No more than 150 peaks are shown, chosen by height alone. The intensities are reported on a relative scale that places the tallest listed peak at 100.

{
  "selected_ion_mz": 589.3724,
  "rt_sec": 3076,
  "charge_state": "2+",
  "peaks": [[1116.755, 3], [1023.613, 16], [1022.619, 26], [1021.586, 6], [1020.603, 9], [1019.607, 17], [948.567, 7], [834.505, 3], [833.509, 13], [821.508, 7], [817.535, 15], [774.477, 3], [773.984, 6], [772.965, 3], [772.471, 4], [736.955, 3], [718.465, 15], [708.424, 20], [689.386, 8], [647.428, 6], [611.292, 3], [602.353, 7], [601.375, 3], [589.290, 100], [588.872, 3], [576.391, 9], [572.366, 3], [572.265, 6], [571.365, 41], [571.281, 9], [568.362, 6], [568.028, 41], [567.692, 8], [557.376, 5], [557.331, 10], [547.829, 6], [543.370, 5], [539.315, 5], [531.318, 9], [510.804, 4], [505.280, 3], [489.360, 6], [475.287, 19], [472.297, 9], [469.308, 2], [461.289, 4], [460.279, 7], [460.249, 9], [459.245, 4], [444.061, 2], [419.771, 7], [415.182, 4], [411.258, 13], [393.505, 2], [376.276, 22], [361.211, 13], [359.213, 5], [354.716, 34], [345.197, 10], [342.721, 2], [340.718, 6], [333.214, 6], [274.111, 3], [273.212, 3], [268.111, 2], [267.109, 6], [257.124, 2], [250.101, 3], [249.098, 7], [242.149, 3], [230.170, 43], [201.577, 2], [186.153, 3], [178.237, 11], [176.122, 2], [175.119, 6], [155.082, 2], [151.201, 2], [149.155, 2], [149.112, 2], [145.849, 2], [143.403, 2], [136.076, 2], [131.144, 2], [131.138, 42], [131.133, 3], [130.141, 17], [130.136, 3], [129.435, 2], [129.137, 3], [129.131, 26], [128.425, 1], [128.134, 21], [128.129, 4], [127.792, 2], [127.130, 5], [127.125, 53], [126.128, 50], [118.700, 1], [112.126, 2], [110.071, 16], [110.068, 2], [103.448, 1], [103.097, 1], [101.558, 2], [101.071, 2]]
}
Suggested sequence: (+229.16)-MVAASIK(+229.16) (99%)
Calculated monoisotopic mass: 1176.7306 Da | Matched intensity: 38% | Protein match: Bleomycin hydrolase (BLMH, A0ABI8A9U7) | Residues: 311-317 | Organism: Felis catus | Neutral mass: 1176.730 Da
Annotated peaks: 126.128 reporter, 127.125 reporter, 127.130 reporter, 128.129 reporter, 128.134 reporter, 129.131 reporter, 129.137 reporter, 130.136 reporter, 130.141 reporter, 131.133 reporter, 131.138 reporter, 131.144 reporter, 230.170 whole tag, 333.214 a1, 361.211 b1, 376.276 y1, 460.279 b2, 489.360 y2, 531.318 b3, 576.391 y3, 602.353 b4, 647.428 y4, 689.386 b5, 718.465 y5, 817.535 y6

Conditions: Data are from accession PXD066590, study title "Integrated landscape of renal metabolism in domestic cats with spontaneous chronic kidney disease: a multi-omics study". The specimen is from Felis catus. Recorded for this sample: material: kidney medulla. The peptides come from proteins digested with trypsin. Acquisition was done on Orbitrap Fusion Lumos.